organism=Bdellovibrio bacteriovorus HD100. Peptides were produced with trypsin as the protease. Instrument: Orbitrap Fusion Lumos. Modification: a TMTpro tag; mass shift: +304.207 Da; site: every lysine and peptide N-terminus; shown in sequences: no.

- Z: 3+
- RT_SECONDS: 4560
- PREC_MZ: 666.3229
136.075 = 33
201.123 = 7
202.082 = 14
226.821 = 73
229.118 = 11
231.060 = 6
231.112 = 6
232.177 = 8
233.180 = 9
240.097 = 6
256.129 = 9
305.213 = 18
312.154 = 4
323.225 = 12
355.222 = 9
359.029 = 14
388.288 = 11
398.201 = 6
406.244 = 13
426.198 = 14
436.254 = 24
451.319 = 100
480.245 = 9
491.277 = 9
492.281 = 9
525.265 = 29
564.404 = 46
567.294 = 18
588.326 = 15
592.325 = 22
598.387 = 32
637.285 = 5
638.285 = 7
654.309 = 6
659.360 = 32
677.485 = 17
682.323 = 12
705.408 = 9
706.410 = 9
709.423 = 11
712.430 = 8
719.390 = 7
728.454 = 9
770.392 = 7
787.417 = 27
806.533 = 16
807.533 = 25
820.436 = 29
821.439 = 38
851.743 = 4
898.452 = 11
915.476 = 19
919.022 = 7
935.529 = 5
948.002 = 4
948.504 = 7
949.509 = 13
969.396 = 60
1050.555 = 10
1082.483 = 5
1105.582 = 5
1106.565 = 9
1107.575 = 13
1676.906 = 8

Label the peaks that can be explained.
588.326 -> y4, 659.360 -> y5, 787.417 -> y6, 915.476 -> y7, 436.254 -> b1, 567.294 -> b2, 682.323 -> b3, 969.396 -> b6, 1082.483 -> b7, 770.392 -> y6-NH3, 898.452 -> y7-NH3, 305.213 -> whole tag

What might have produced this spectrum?
MMDDGDLQQANWLR
Certainty: high

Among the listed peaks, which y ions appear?
y4, y5, y6 and y7.

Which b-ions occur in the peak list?
b1, b2, b3, b6 and b7.

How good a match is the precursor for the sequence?
The m/z calculates to 666.3229, so the error is +0.1 ppm.

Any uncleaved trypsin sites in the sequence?
Zero missed sites.